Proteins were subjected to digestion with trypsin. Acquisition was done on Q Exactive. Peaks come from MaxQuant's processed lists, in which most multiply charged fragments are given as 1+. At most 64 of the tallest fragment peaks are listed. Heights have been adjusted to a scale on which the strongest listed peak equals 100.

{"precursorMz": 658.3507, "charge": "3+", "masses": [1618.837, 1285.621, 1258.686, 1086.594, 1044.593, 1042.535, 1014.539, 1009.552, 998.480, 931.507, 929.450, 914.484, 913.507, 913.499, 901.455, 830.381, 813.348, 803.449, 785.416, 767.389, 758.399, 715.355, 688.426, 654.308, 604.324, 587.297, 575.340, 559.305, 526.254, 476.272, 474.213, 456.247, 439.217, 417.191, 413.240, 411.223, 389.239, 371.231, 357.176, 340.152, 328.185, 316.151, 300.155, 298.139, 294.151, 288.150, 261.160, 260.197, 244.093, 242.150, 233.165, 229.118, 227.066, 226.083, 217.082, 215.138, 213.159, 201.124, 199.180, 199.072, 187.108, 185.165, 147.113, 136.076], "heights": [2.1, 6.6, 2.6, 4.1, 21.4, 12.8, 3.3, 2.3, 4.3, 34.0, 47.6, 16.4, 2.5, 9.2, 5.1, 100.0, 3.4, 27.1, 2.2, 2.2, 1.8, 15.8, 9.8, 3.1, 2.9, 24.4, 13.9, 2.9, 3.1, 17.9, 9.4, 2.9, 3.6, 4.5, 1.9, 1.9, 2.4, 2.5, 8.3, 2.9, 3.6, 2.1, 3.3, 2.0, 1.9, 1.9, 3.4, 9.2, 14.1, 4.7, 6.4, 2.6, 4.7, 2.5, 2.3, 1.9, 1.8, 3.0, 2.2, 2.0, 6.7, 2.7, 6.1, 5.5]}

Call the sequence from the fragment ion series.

The precursor, m/z 658.3507 with charge state 3+, has neutral mass 1972.030 Da.

y-ion series, C-terminus onward, starting at 19.018 (water plus a proton):
y1 147.113: +128.095 = K
y2 260.197: +113.084 = L/I
y3 389.239: +129.042 = E
y4 476.272: +87.033 = S
y5 575.340: +99.068 = V
y6 688.426: +113.086 = L/I
y7 803.449: +115.023 = D
y8 931.507: +128.058 = Q
y9 1044.593: +113.086 = L/I
y11 1258.686: +214.093 = perhaps D + V (order unknown)
Intact peptide (MH+) less the final y ion: 714.35 = a stretch that the mass alone does not identify

The b series is read from the N-terminus and starts from a proton (1.007):
b2 288.150: +287.143 = perhaps M + R, or T + W (order unknown)
b3 417.191: +129.041 = E
b4 474.213: +57.022 = G
b5 587.297: +113.084 = L/I
b6 715.355: +128.058 = Q
b7 830.381: +115.026 = D
b8 929.450: +99.069 = V
b9 1042.535: +113.085 = L/I
b11 1285.621: +243.086 = perhaps D + Q, or E + N, or G + W (order unknown)

From these steps alone: <gap 287.143>EGLQDVLQDLVSELK. Any L could be I.

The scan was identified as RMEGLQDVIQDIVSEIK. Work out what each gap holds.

The gap of 287.143 is RM, calculated 287.142.
Its calculated mass is 1972.030 Da, and the precursor gives 1972.030.

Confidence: 0.99
Peak labels:
  147.113 y1+
  185.165 int VI-CO
  187.108 int VS
  199.072 int SE-H2O
  201.124 int DI-CO
  213.159 int VI
  217.082 int SE
  229.118 int DI
  242.150 int LQ
  244.093 int QD
  260.197 y2+
  288.150 b2+
  294.151 b5++
  298.139 int VSE-H2O
  300.155 int EGL
  316.151 int VSE
  328.185 int DVI
  357.176 int LQD
  371.231 y3-H2O+
  389.239 y3+
  417.191 b3+
  456.247 int LQDV
  474.213 b4+
  476.272 y4+
  559.305 a5+
  575.340 y5+
  587.297 b5+
  688.426 y6+
  715.355 b6+
  803.449 y7+
  813.348 b7-NH3+
  830.381 b7+
  901.455 a8+
  913.499 y8-H2O+
  914.484 y8-NH3+
  929.450 b8+
  931.507 y8+
  1014.539 a9+
  1042.535 b9+
  1044.593 y9+
  1258.686 y11+
  1285.621 b11+